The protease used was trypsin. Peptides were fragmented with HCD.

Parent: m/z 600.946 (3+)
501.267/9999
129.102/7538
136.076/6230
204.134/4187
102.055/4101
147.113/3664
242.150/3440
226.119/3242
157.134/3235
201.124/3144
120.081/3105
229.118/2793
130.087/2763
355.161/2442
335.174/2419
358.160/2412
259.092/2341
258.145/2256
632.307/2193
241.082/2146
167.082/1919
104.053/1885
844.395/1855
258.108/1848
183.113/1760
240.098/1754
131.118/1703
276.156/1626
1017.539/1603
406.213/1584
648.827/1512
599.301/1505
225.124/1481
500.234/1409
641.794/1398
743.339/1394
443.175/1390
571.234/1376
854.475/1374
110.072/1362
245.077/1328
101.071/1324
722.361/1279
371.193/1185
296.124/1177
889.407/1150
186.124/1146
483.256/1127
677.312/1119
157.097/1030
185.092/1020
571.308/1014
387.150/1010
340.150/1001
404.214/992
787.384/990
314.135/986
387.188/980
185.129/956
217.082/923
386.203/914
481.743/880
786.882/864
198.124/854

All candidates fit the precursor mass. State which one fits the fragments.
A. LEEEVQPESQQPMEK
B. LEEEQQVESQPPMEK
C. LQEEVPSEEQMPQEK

Candidate C: LQEEVPSEEQMPQEK.

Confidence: 0.90
What each peak is: 501.267 (y(4)), 129.102 (y(1)-18), 102.055 (immonium E), 147.113 (y(1)), 242.150 (b(2)), 130.087 (y(1)-17), 355.161 (int. PQE), 358.160 (int. EEV), 258.145 (y(2)-18), 632.307 (y(5)), 104.053 (immonium M), 276.156 (y(2)), 599.301 (b(5)), 225.124 (b(2)-17), 500.234 (b(4)), 743.339 (y(6)-17), 443.175 (int. PSEE), 571.234 (int. PSEEQ), 101.071 (immonium Q), 371.193 (b(3)), 296.124 (int. PSE-18), 889.407 (y(7)), 483.256 (y(4)-18), 571.308 (a(5)), 387.150 (int. QEE), 340.150 (int. EEV-18), 404.214 (y(3)), 314.135 (int. PSE), 387.188 (y(3)-17), 386.203 (y(3)-18)